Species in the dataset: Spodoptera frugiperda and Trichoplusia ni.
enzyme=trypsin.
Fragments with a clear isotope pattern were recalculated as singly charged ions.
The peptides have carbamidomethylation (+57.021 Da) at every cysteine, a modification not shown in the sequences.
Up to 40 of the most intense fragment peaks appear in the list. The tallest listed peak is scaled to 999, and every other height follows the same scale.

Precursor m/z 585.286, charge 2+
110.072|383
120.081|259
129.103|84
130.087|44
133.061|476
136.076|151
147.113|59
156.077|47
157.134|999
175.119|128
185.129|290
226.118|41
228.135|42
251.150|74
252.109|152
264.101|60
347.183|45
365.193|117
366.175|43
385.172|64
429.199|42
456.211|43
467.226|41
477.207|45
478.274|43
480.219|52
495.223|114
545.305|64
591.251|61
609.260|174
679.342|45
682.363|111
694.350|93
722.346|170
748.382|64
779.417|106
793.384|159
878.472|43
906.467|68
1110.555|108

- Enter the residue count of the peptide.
  10 residues in total.

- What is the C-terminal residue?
  Asparagine (N).

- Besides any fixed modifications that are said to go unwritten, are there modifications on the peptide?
  Negative.

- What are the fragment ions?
  m/z 133.061: y1 +N
m/z 264.101: y2 +M
m/z 185.129: b2 +AI
m/z 429.199: b4 +ED
m/z 679.342: b6 +IH
m/z 793.384: b7 +N
m/z 906.467: b8 +L
m/z 157.134: a2
m/z 878.472: a8
m/z 228.135: int. NL
m/z 251.150: int. IH
m/z 252.109: int. HN
m/z 365.193: int. IHN
m/z 366.175: int. DIH
m/z 478.274: int. IHNL
m/z 480.219: int. DIHN
m/z 495.223: int. EDIH
m/z 110.072: immonium H

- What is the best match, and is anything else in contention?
  AIEDIHNLMN
ID confidence: confident
Runners-up: none close

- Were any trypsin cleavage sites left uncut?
  The peptide contains none.

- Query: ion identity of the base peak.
  The identity of the m/z 157.134 peak is a2: the first 2 residues (AI), charge 1+, minus CO.